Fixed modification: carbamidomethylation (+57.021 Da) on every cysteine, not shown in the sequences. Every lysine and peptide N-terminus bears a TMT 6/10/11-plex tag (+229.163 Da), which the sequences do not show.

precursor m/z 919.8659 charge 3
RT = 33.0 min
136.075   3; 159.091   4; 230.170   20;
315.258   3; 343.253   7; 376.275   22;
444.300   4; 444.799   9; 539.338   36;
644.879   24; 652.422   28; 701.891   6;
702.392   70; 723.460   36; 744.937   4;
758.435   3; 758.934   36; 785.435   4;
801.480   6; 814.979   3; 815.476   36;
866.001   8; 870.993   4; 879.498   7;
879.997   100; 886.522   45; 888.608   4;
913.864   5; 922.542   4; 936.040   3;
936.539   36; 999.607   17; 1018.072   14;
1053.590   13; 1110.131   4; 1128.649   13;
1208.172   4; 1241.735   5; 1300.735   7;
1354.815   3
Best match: LTSKPSTDDLLEIYALYK
ID confidence: 0.99
Mods: only the fixed ones
Share of listed intensity explained: 90%
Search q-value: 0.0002
Protein match: Putative fatty acid binding protein (CTHT_0038410, G0S8K5)
Measured neutral mass: 2756.576 Da
Assignments: 879.997 -> b12(2+) | 702.392 -> b9(2+) | 886.522 -> y5 | 723.460 -> y4 | 815.476 -> b11(2+) | 936.539 -> b13(2+) | 539.338 -> y2 | 758.934 -> b10(2+) | 652.422 -> y3 | 644.879 -> b8(2+) | 376.275 -> y1 | 230.170 -> tag ion | 999.607 -> y6 | 1018.072 -> b14(2+) | 1128.649 -> y7 | 1053.590 -> b15(2+) | 444.799 -> b4(2+) | 343.253 -> b1 | 913.864 -> precursor-H2O(3+) | 1241.735 -> y8 | 1110.131 -> b16(2+) | 1208.172 -> y17(2+) | 444.300 -> b2 | 870.993 -> b12-H2O(2+) | 136.075 -> immonium Y | 315.258 -> a1 | 1354.815 -> y9

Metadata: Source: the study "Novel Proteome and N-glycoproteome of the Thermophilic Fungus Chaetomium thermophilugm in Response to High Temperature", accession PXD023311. The sample originates from Thermochaetoides thermophila. Recorded for this sample: strain: CGMCC 3.17990; material: mycelium; medium: CCM medium; time: 3 days growth; temperature: 30, 50 and 55 °C mixed in one TMT set; fraction: 15. Protein cleavage by trypsin. Instrument = Q Exactive Plus; fragmentation = HCD.